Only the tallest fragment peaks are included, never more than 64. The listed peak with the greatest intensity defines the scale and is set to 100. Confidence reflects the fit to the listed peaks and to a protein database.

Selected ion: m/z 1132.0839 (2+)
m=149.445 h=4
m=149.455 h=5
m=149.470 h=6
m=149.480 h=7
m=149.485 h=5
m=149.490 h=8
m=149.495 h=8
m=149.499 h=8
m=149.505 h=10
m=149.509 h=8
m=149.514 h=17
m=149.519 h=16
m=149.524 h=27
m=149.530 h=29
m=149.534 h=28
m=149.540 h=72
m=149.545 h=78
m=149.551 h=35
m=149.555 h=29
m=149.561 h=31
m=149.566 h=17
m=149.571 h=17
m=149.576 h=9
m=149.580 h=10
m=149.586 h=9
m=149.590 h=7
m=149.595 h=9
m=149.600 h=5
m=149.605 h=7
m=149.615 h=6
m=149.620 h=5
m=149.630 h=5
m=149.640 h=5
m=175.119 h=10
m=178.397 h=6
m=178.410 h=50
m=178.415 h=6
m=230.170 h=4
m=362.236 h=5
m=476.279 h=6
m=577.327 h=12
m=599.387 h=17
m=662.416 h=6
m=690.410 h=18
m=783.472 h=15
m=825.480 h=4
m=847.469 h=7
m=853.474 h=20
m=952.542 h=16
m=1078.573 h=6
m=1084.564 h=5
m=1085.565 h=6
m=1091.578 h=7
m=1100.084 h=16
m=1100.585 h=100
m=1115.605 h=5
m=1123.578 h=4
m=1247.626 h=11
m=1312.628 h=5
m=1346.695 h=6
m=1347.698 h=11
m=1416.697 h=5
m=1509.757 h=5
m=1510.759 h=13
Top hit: [TMTpro]-GNTLYVYGEDM[Oxidation]TPTLLR
How sure: probable
Theoretical neutral mass: 2262.1527 Da | Mass error: +0.3 ppm | Matched intensity: 21% | Bond coverage: 10 of 16 | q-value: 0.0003 | Protein match: Negative elongation factor E (NELFE, P18615) | Position in protein: 261-277 | Precursor neutral mass: 2262.153 Da
Peak labels: 175.119 y1, 599.387 y5, 847.469 y7, 362.236 b1, 476.279 b2, 577.327 b3, 690.410 b4, 853.474 b5, 952.542 b6, 1115.605 b7, 1416.697 b10, 783.472 y7-CH4SO, 1084.564 y10-CH4SO, 1247.626 y11-CH4SO, 1346.695 y12-CH4SO, 1509.757 y13-CH4SO, 662.416 a4, 825.480 a5, 1100.084 precursor-CH4SO++, 1123.578 precursor-NH3++, 1085.565 y10-CH4SO M+1

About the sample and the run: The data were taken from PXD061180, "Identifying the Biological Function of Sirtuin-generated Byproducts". The origin of the sample is Homo sapiens. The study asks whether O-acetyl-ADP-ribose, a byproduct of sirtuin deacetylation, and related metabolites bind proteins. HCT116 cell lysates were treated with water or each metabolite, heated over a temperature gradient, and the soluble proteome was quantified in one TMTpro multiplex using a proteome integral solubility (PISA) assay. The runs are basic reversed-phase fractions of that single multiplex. Conditions of this sample: strain: HCT116; material: cell lysate; extract: soluble fraction after 48-58 °C heat gradient; multiplexed treatments: water control, O-acetyl-ADP-ribose, ADP-ribose, nicotinamide, NAD, AMP (1 mM each). Enzyme used for proteolysis: trypsin. Data were collected with HCD fragmentation on Orbitrap Fusion Lumos.